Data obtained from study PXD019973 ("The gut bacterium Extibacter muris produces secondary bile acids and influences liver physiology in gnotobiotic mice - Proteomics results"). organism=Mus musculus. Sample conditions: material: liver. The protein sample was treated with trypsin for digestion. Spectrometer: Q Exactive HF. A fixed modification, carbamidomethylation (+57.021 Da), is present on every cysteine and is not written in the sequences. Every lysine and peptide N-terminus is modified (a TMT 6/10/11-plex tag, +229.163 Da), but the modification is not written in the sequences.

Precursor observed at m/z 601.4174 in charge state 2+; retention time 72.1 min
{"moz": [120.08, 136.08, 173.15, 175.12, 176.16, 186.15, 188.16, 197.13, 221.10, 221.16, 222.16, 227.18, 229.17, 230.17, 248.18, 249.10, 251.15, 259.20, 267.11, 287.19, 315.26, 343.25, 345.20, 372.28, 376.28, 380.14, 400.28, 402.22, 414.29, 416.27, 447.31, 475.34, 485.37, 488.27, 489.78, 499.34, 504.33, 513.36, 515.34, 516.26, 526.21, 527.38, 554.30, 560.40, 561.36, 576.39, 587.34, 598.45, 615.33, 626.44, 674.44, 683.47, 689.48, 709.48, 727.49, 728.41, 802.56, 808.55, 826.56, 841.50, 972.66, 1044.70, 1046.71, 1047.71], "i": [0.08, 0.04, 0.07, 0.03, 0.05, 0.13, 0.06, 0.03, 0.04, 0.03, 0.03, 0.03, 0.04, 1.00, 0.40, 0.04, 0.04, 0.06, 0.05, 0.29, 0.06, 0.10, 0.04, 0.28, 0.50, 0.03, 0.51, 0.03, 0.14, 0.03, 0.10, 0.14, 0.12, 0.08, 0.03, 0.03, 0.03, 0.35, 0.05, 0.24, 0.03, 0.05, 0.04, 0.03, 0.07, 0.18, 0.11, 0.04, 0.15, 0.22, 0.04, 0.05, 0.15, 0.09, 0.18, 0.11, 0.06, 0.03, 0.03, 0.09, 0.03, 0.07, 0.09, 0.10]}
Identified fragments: 376.28 [y1+ +K], 475.34 [y2+ +V], 576.39 [y3+ +T], 689.48 [y4+ +L], 802.56 [y5+ +I], 287.19 [b1+ +G], 400.28 [b2+ +L], 513.36 [b3+ +I], 626.44 [b4+ +L], 727.49 [b5+ +T], 826.56 [b6+ +V], 709.48 [b5-H2O+], 808.55 [b6-H2O+], 259.20 [a1+], 372.28 [a2+], 485.37 [a3+], 598.45 [a4+], 227.18 [internal LI], 230.17 [cleaved tag]
Call: GLILTVK, firm, 99%
Mass error: -0.7 ppm
Backbone bonds with an ion: 6 of 6
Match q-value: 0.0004
Order not shown by the fragments: none